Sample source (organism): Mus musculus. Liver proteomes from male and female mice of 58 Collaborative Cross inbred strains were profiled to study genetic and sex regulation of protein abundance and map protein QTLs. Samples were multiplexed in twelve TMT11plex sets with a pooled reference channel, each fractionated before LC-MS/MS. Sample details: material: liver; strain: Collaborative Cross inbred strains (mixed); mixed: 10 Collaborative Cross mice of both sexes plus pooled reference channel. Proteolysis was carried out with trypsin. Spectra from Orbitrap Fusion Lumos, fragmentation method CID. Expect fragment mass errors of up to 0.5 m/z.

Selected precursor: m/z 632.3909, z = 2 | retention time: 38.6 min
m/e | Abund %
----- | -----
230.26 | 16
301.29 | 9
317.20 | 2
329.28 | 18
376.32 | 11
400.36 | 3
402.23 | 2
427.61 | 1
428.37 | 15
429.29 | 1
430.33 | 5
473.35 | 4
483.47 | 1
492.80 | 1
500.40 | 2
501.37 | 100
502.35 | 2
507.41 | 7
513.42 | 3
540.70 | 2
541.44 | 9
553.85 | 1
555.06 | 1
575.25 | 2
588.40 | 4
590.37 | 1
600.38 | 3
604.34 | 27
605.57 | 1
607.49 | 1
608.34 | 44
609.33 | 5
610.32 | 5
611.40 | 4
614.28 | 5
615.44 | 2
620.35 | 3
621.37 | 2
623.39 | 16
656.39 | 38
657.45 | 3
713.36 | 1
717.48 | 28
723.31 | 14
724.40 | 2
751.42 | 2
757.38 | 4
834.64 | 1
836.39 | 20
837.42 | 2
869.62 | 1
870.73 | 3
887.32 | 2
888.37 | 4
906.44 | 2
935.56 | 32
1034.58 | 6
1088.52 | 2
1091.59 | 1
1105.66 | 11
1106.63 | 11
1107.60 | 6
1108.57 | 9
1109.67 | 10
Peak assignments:
376.32 y1 +K(+229.16)
507.41 y2 +M
608.34 y3 +T
723.31 y4 +D
836.39 y5 +L
935.56 y6 +V
329.28 b1 +(+229.16)-V
428.37 b2 +V
541.44 b3 +L
656.39 b4 +D
757.38 b5 +T
301.29 a1
400.36 a2
513.42 a3
623.39 prec-H2O²⁺
429.29 b2 13C
609.33 y3 13C
657.45 b4 13C
724.40 y4 13C
837.42 y5 13C
Proposed sequence: (+229.16)-VVLDTMK(+229.16) (99%)
Elemental formula: C51[13C]8H104N10[15N]2O15S | Calculated monoisotopic mass: 1262.7674 Da | Backbone bonds with an ion: 6 of 6 | From protein: KRR1 small subunit processome component homolog (Krr1, Q8BGA5) | Position in protein: 204-210 | Taxon: Mus musculus | Stretches of unproven order: none